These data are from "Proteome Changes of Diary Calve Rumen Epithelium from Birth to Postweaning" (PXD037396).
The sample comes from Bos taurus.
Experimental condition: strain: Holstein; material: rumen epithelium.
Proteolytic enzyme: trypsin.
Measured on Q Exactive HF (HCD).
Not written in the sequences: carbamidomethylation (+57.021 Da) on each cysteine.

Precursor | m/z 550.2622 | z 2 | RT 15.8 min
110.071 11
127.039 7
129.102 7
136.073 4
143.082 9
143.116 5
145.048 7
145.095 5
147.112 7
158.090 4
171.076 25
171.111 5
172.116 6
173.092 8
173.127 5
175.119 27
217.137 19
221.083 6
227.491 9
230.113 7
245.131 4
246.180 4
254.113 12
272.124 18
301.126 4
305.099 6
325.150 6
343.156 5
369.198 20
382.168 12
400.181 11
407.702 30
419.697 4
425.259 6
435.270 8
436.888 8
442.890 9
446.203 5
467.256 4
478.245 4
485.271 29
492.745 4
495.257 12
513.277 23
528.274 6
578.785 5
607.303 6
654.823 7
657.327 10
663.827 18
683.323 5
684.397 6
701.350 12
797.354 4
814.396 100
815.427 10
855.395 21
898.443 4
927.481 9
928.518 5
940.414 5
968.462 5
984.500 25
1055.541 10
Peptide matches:
1) MLGEEDHLR, probability 90%
Modified residues: none | Chemical formula: C45H74N14O16S | Taxon: Bos taurus | Neutral mass: 1098.510 Da
Fragment assignments: y_1 (175.119); y_7 (855.395); a_2 (217.137); H immonium (110.071); y_3 (425.259); b_2 (245.131); y_1-NH3 (158.090)